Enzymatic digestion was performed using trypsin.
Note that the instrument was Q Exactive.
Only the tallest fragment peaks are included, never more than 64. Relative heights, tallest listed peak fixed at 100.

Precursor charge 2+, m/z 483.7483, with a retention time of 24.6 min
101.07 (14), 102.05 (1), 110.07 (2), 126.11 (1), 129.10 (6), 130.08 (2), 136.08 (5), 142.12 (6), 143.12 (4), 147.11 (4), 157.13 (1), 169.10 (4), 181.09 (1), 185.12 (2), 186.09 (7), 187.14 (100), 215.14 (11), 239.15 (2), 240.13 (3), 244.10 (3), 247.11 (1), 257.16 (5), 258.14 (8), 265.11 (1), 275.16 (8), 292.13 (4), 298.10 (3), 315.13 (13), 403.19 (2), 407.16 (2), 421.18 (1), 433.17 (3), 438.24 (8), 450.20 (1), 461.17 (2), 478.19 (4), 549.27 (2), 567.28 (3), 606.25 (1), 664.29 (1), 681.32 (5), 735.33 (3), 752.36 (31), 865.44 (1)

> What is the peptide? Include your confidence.
TIANEYQK (confident, 99%)

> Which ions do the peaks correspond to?
- immonium E, 102.05
- immonium Y, 136.08
- AN internal, 186.09
- a2, 187.14
- b2, 215.14
- y2-H2O, 257.16
- y2-NH3, 258.14
- YQ internal, 292.13
- ANE internal, 315.13
- NEY internal, 407.16
- y3, 438.24
- ANEY internal, 478.19
- y4-H2O, 549.27
- y4, 567.28
- y5-NH3, 664.29
- y5, 681.32
- y6-NH3, 735.33
- y6, 752.36
- y7, 865.44